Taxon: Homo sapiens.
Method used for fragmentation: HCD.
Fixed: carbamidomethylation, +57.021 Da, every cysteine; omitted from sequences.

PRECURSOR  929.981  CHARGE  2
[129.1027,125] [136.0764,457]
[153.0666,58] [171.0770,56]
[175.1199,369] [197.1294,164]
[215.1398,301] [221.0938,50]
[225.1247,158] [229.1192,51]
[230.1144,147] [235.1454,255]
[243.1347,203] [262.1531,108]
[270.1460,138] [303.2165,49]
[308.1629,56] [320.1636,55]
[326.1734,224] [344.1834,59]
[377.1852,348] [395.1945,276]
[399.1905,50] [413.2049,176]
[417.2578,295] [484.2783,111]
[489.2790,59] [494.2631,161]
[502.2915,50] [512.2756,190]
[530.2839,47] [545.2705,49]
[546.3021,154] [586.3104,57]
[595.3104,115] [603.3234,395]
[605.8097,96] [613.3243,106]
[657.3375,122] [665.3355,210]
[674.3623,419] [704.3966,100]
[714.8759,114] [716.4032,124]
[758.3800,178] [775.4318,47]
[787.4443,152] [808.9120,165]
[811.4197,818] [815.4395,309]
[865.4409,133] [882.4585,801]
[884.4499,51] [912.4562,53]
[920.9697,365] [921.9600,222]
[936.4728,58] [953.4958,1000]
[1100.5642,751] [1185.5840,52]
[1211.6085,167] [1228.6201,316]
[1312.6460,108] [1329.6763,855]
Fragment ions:
y8 953.50
y11 1329.68
y6 811.42
y7 882.46
y9 1100.56
y5 674.36
y1 175.12
prec-H2O++ 920.97
internal TQF 377.19
y10 1228.62
a2 215.14
y3 417.26
b3-H2O 326.17
y11++ 665.34
b2 243.13
b5-H2O 512.28
y13++ 758.38
b4-H2O 413.20
y10-NH3 1211.61
y14++ 808.91
b2-H2O 225.12
y4 546.30
internal TQ 230.11
b12++ 657.34
y12++ 714.88
y11-NH3 1312.65
b6-H2O 613.32
y10-H2O++ 605.81
b3 344.18
y8-NH3 936.47
b11 1185.58
a5 502.29
y2 303.22
b5 530.28
Putative peptide: ELTSVTQFAAHQENKR 0.99
Mods: none | Calculated mass: 1857.9333 Da | Explained intensity: 70% | Cleavages seen: 14 of 15 | Organism: Homo sapiens | Measured neutral mass: 1857.947 Da